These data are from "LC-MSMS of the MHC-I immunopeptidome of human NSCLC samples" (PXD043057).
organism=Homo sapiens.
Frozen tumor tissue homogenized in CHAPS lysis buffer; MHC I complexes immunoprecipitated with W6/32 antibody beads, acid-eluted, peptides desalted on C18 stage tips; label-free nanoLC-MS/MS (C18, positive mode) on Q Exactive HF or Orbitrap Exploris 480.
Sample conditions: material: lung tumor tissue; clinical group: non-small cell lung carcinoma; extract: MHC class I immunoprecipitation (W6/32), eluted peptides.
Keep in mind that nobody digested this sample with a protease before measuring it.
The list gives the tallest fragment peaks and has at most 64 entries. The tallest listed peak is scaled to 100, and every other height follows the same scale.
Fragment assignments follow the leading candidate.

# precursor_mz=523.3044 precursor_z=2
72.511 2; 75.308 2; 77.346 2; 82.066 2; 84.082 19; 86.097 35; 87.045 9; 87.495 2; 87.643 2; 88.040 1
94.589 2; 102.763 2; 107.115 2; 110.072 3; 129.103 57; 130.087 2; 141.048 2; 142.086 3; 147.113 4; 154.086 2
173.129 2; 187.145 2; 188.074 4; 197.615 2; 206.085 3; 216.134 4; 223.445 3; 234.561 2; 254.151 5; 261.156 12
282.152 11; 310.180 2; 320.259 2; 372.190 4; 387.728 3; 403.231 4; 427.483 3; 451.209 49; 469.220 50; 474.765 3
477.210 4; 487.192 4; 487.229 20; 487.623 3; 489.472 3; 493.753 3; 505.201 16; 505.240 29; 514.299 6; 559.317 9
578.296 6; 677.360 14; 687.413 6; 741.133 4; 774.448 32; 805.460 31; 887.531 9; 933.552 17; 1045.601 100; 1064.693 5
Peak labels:
147.113,y(1) +K
261.156,y(2) +N
559.317,y(5) +AVQ
687.413,y(6) +K
774.448,y(7) +S
387.728,y(7) 2+
887.531,y(8) +I
129.103,y(1)-H2O
130.087,y(1)-NH3
372.190,y(3)-NH3
254.151,b(3)-H2O
514.299,precursor-H2O 2+
1045.601,precursor
84.082,immonium K-NH3
86.097,immonium L/I
Likeliest peptide: GTISKAVQNK, probability 99%
Modifications: none | Chemical formula: C44H80N14O15 | Intensity explained: 47% | Cleavages seen: 6 of 9 | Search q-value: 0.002 | Order not shown by the fragments: G1-T2, A6-Q8